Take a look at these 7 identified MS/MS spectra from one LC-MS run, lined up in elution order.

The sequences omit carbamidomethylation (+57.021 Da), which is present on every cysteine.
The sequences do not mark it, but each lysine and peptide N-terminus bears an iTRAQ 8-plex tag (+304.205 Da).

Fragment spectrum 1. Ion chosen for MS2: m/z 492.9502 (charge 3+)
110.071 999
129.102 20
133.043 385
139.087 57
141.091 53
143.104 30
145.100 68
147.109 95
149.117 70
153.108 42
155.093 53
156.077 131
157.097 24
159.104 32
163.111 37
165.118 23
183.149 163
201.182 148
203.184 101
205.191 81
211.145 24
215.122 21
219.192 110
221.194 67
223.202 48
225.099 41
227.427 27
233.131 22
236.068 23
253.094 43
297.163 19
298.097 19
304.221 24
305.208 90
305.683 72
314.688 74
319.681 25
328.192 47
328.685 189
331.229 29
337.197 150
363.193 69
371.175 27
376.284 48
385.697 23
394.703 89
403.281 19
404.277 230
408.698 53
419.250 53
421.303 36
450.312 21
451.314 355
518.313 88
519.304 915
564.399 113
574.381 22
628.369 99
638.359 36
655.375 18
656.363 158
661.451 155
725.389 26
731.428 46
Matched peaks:
451.314,y1 +K
564.399,y2 +I
661.451,y3 +P
331.229,y3++
404.277,b1 +V
519.304,b2 +D
656.363,b3 +H
328.685,b3++
408.698,b4++ +C
319.681,b3-H2O++
376.284,a1
628.369,a3
183.149,internal PI-CO
211.145,internal PI
225.099,internal DH-CO
253.094,internal DH
298.097,internal HC
371.175,internal CPI
110.071,immonium H
133.043,immonium C(cam)
305.208,whole tag
Ranking:
1) VDHCPIK, very high, 99%

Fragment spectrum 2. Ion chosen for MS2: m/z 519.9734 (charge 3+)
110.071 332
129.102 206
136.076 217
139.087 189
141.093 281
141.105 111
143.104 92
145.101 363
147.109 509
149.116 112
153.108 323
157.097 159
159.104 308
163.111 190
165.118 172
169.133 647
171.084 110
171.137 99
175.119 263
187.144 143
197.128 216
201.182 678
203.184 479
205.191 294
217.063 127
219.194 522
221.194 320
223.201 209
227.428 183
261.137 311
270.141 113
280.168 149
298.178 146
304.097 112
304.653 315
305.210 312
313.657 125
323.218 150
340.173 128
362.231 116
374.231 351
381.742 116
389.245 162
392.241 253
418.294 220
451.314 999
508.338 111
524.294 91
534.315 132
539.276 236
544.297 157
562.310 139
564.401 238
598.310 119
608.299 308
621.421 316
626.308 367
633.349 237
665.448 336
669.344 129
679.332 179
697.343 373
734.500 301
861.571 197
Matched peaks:
451.314,y1 +K
564.401,y2 +L
665.448,y3 +T
861.571,y5 +PV
392.241,b1 +S
539.276,b2 +M(ox)
626.308,b3 +S
697.343,b4 +A
562.310,b3-CH4SO
608.299,b3-H2O
633.349,b4-CH4SO
679.332,b4-H2O
598.310,a3
305.210,whole tag
Ranking:
1) SM(ox)SAPVTLK, very high, 99%

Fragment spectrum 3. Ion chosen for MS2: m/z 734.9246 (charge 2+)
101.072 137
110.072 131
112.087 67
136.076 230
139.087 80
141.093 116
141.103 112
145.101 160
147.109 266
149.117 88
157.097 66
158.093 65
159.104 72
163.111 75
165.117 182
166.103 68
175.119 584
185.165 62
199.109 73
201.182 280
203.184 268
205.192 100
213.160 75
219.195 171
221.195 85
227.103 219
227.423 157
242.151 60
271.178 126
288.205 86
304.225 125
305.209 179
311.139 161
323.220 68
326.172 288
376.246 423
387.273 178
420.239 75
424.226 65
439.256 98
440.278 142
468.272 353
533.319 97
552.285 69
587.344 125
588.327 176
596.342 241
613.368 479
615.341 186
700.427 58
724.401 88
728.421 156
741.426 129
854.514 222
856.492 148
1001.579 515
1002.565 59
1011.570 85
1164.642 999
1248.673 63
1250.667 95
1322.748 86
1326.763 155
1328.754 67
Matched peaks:
175.119,y1 +R
288.205,y2 +L
387.273,y3 +V
613.368,y5 +PE
741.426,y6 +Q
854.514,y7 +L
1001.579,y8 +F
468.272,b1 +Y
615.341,b2 +F
728.421,b3 +L
856.492,b4 +Q
158.093,y1-NH3
271.178,y2-NH3
596.342,y5-NH3
724.401,y6-NH3
1164.642,b7-NH3
440.278,a1
587.344,a2
700.427,a3
185.165,internal VL-CO
199.109,internal PE-CO
213.160,internal VL
227.103,internal PE
242.151,internal LQ
326.172,internal PEV
439.256,internal PEVL
101.072,immonium Q
112.087,immonium R-NH3
136.076,immonium Y
Ranking:
1) YFLQPEVLR, very high, 99%

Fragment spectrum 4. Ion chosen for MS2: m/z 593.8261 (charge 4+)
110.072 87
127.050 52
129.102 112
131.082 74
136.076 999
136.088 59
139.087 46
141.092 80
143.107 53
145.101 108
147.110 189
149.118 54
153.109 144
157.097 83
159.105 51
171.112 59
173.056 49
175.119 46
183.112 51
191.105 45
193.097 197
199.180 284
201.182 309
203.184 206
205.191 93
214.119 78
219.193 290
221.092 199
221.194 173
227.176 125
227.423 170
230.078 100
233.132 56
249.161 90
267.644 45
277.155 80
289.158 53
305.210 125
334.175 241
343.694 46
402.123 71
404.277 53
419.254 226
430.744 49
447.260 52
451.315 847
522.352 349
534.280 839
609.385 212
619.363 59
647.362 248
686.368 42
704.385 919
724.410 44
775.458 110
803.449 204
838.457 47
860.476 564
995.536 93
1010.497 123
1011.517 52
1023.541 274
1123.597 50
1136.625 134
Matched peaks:
451.315,y1 +K
522.352,y2 +A
609.385,y3 +S
724.410,y4 +D
838.457,y5 +N
1010.497,y7 +GD
1123.597,y8 +I
419.254,b1 +N
534.280,b2 +D
647.362,b3 +L
704.385,b4 +G
803.449,b5 +V
860.476,b6 +G
1023.541,b7 +Y
1136.625,b8 +L
686.368,b4-H2O
619.363,a3
775.458,a5
995.536,a7
129.102,internal GV-CO
157.097,internal GV
171.112,internal LG
173.056,internal GD
193.097,internal GY-CO
199.180,internal LL-CO
214.119,internal GVG
221.092,internal GY
227.176,internal LL
230.078,internal DN
277.155,internal YL
334.175,internal GYL
402.123,internal GDND
447.260,internal GYLL
136.076,immonium Y
305.210,whole tag
Ranking:
1) NDLGVGYLLIGDNDSAK, very high, 99%

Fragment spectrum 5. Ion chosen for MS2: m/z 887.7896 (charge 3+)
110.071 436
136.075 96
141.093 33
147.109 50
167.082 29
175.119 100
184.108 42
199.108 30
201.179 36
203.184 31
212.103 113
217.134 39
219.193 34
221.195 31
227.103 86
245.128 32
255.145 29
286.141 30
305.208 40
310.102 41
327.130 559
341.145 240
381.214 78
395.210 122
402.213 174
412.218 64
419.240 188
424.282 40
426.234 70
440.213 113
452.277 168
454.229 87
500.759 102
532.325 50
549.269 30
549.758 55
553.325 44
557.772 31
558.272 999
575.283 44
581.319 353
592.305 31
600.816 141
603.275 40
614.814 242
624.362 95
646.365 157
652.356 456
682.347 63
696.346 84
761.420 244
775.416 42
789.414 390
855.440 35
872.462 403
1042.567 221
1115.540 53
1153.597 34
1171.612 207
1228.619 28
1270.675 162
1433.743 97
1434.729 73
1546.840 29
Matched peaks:
175.119,y1 +R
419.240,y3 +PF
532.325,y4 +I
646.365,y5 +N
775.416,y6 +E
872.462,y7 +P
1042.567,y9 +GL
1171.612,y10 +E
1270.675,y11 +V
1433.743,y12 +Y
1546.840,y13 +L
452.277,b1 +F
581.319,b2 +E
652.356,b3 +A
789.414,b4 +H
395.210,b4++
500.759,b6++ +PN
1115.540,b7 +D
558.272,b7++
1228.619,b8 +L
614.814,b8++
696.346,b9++ +Y
402.213,y3-NH3
855.440,y7-NH3
1153.597,y10-H2O
549.269,b7-H2O++
549.758,b7-NH3++
424.282,a1
553.325,a2
624.362,a3
761.420,a4
184.108,internal PN-CO
199.108,internal PE-CO
212.103,internal PN
217.134,internal PF-CO
227.103,internal PE
245.128,internal PF
286.141,internal VEG
327.130,internal PND
341.145,internal PEN
440.213,internal PNDL
454.229,internal LPEN
603.275,internal PNDLY
110.071,immonium H
136.075,immonium Y
Ranking:
1) FEAHPNDLYVEGLPENIPFR, very high, 99%

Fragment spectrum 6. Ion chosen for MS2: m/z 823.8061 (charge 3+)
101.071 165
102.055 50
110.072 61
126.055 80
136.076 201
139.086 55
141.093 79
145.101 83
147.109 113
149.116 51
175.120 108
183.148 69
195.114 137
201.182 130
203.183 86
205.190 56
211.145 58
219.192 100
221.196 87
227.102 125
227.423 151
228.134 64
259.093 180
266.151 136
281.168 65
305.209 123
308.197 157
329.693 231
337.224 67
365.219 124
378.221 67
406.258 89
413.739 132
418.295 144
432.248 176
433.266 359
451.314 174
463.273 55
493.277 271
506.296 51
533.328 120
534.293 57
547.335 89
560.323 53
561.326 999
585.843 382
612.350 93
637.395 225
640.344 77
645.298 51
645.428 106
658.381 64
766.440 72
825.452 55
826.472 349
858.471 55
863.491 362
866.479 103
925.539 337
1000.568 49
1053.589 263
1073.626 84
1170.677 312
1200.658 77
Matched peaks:
451.314,y1 +K
637.395,y2 +W
766.440,y3 +E
863.491,y4 +P
432.248,y4++
1073.626,y6 +PL
1170.677,y7 +P
585.843,y7++
433.266,b1 +Q
561.326,b2 +Q
658.381,b3 +P
826.472,b5 +PA
925.539,b6 +V
1053.589,b7 +Q
1200.658,b8 +F
533.328,a2
183.148,internal PL-CO
195.114,internal PP
211.145,internal PL
227.102,internal PE
228.134,internal VQ
266.151,internal PPA
308.197,internal PPL
365.219,internal PPAV
493.277,internal PPAVQ
534.293,internal PPLPE
640.344,internal PPAVQF
101.071,immonium Q
102.055,immonium E
305.209,whole tag
Ranking:
1) QQPPAVQFVPPLPEWK, very high, 99%

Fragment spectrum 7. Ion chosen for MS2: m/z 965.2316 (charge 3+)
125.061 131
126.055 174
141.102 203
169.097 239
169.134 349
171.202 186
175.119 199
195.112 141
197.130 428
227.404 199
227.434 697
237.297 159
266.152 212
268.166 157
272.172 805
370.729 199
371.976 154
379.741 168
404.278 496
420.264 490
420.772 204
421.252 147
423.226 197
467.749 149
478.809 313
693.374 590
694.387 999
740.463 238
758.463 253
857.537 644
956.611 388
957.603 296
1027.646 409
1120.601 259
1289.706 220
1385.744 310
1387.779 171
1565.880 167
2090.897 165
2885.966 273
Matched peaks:
175.119,y1 +R
272.172,y2 +P
694.387,y6
1120.601,y10
1385.744,y13 +PPA
693.374,y13++
404.278,b1 +V
758.463,b5
857.537,b6 +V
956.611,b7 +V
1027.646,b8 +A
740.463,b5-H2O
141.102,internal AP-CO
169.097,internal AP
169.134,internal PV-CO
195.112,internal PP
197.130,internal PV
266.152,internal PPA
268.166,internal GPL
423.226,internal EPPV
Ranking:
1) VGPLSVVALTAPVPPAPVTEPPVEPR, high, 90%

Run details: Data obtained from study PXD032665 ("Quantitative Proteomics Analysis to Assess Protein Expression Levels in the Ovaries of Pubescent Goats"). The sample originates from Capra hircus. Conditions of this sample: strain: Anhui white goat; material: ovary; itraq mix: prepubertal and pubertal ovaries. Proteins were subjected to digestion with trypsin. The instrument in this experiment was Q Exactive HF.